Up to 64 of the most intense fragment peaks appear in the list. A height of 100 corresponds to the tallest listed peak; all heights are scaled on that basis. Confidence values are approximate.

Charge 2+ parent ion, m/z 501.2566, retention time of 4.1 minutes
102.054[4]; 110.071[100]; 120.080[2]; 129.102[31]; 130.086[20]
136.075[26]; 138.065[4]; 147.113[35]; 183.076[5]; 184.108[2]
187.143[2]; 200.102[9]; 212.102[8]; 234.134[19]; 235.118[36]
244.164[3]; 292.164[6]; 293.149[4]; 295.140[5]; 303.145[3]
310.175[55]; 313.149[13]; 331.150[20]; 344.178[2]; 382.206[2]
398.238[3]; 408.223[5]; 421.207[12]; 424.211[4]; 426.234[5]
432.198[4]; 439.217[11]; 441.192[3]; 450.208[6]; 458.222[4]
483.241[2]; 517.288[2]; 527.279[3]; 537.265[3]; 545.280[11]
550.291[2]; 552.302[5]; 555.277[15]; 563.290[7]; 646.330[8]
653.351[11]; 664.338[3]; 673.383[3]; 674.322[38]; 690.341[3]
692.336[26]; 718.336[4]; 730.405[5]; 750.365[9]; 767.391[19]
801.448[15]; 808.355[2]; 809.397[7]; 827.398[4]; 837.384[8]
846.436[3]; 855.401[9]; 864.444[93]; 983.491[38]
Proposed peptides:
- HPNTIEYK (prob. 0.99)
Modified residues: none
Matched intensity: 82%
Backbone bonds with an ion: 7 of 7
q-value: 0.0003
Stretches of unproven order: none
Annotation: 102.05: imm E, 110.07: imm H, 129.10: y1-H2O, 130.09: y1-NH3, 136.08: imm Y, 147.11: y1, 184.11: internal PN-CO, 212.10: internal PN, 235.12: b2, 292.16: y2-H2O, 293.15: y2-NH3, 295.14: internal PNT-H2O, 310.18: y2, 313.15: internal PNT, 331.15: b3-H2O, 344.18: internal TIE, 421.21: y3-H2O, 424.21: y7-NH3++, 426.23: internal PNTI, 432.20: b4-H2O, 439.22: y3, 450.21: b4, 458.22: internal NTIE, 545.28: b5-H2O, 552.30: y4, 555.28: internal PNTIE, 563.29: b5, 653.35: y5, 664.34: a6, 674.32: b6-H2O, 692.34: b6, 718.34: internal PNTIEY, 750.37: y6-NH3, 767.39: y6, 827.40: a7, 837.38: b7-H2O, 846.44: y7-H2O, 855.40: b7, 864.44: y7

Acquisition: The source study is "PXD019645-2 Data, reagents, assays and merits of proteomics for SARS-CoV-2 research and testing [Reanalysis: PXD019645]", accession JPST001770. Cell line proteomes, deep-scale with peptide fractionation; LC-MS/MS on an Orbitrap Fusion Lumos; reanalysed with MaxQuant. The proteins had been digested by trypsin. These spectra were measured on Orbitrap Fusion Lumos.